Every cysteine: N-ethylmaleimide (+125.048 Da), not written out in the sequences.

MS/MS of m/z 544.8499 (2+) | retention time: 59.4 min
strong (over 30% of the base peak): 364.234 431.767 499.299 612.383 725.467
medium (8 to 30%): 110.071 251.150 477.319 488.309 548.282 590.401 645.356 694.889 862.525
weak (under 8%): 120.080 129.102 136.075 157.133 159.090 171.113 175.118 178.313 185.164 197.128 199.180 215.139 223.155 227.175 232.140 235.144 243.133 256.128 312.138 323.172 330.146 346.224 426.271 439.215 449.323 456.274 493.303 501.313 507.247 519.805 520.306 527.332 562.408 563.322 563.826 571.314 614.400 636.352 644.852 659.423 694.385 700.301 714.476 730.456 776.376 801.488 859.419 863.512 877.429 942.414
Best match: LLHILPAVGR (very high)
Modified residues: none; Formula: C51H89N15O11; Order not shown by the fragments: P6-V8
Explained peaks:
175.118: y1
232.140: y2
499.299: y5
612.383: y6
725.467: y7
862.525: y8
431.767: y8++
488.309: y9++
227.175: b2
364.234: b3
477.319: b4
590.401: b5
346.224: b3-H2O
199.180: a2
449.323: a4
562.408: a5
171.113: internal-AV
223.155: internal-LH-CO
251.150: internal-LH
110.071: H immonium

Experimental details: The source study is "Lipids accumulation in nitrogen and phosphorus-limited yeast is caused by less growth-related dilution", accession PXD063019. Species listed for the study: Yarrowia lipolytica and Rhodotorula toruloides. The study tests whether lipid accumulation in nitrogen- or phosphorus-limited oleaginous yeasts comes from higher lipid biosynthetic flux or from less dilution by growth, using 13C-glucose tracing and quantitative proteomics in Rhodotorula toruloides and Yarrowia lipolytica. These runs are label-free, absolute-quantification proteomics of R. toruloides lysate spiked with the UPS2 standard and fractionated by reverse-phase HPLC. Conditions of this sample: strain: IFO0880; material: cells; method: label-free data-dependent acquisition, Orbitrap Fusion Lumos. Protein digestion was performed with trypsin. The data were collected using HCD fragmentation.